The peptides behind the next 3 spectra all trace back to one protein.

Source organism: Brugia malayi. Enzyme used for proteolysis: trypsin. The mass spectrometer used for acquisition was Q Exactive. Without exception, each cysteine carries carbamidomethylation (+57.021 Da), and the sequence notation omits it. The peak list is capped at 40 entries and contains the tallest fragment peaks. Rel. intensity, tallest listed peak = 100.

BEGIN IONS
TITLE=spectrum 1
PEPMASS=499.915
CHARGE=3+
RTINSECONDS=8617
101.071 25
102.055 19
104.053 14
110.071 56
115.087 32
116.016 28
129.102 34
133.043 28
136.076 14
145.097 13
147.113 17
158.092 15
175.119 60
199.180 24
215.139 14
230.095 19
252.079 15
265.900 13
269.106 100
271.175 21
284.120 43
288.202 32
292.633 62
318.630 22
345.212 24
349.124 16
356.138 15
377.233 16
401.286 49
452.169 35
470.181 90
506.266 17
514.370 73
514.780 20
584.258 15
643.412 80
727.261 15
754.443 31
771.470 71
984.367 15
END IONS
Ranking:
  MHSNPCQELILR [confident]
Peak labels: 101.07 (Imm-Q); 102.06 (Imm-E); 104.05 (Imm-M); 110.07 (Imm-H); 133.04 (Imm-C(cam)); 158.09 (y1-NH3); 175.12 (y1); 269.11 (b2); 271.18 (y2-NH3); 284.12 (b5++); 288.20 (y2); 356.14 (b3); 377.23 (y6-H2O++); 401.29 (y3); 452.17 (b4-H2O); 470.18 (b4); 506.27 (y8-NH3++); 514.37 (y4); 514.78 (y8++); 643.41 (y5); 727.26 (b6); 754.44 (y6-NH3); 771.47 (y6); 984.37 (b8)

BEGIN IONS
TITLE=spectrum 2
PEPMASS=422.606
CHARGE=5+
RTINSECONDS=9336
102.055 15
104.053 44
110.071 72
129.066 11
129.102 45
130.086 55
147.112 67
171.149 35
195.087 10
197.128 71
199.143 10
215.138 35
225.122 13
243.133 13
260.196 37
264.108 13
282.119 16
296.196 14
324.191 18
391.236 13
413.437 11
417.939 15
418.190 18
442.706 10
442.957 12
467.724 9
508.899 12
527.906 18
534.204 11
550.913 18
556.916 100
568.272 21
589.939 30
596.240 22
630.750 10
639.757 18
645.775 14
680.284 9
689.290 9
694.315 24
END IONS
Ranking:
  ELVVSGHHDEREEGGSMIK [confident]
Peak labels: 102.06 (a1); 104.05 (Imm-M); 110.07 (Imm-H); 129.10 (y1-H2O); 130.09 (y1-NH3); 147.11 (y1); 171.15 (internal VV-CO); 195.09 (internal GH); 199.14 (internal VV); 215.14 (a2); 225.12 (b2-H2O); 243.13 (b2); 260.20 (y2); 264.11 (internal SGH-H2O); 282.12 (internal SGH); 324.19 (b3-H2O); 391.24 (y3); 508.90 (y13+++); 527.91 (y14+++); 556.92 (y15+++); 568.27 (y10++); 589.94 (y16+++); 694.32 (y12++)

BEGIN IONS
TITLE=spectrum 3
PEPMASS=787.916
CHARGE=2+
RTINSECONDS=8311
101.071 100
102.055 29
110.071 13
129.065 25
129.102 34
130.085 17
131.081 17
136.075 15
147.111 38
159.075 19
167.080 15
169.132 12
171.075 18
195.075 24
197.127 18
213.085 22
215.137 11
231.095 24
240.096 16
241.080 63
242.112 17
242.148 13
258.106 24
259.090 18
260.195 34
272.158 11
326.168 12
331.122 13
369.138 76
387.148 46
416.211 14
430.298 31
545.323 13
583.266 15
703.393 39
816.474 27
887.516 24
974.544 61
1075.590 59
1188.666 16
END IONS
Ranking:
  EEQLTSALSADGILK [confident]
Peak labels: 101.07 (Imm-Q); 102.06 (a1); 129.10 (y1-H2O); 130.09 (y1-NH3); 131.08 (internal SA-CO); 147.11 (y1); 159.08 (internal SA); 197.13 (internal LT-H2O); 215.14 (internal LT); 231.10 (a2); 240.10 (internal EQ-H2O); 241.08 (b2-H2O); 242.15 (internal QL); 258.11 (internal EQ); 259.09 (b2); 260.20 (y2); 272.16 (internal SAL); 331.12 (internal SADG); 369.14 (b3-H2O); 387.15 (b3); 430.30 (y4); 545.32 (y5); 583.27 (b5-H2O); 703.39 (y7); 816.47 (y8); 887.52 (y9); 974.54 (y10); 1075.59 (y11); 1188.67 (y12)

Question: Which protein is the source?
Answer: Bm16888 (Bm16888, A0A0H5SQC3).

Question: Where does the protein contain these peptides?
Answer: ELVVSGHHDEREEGGSMIK (90-108), EEQLTSALSADGILK (123-137), MHSNPCQELILR (161-172).

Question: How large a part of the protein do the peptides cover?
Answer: Coverage 26% (46/180 residues).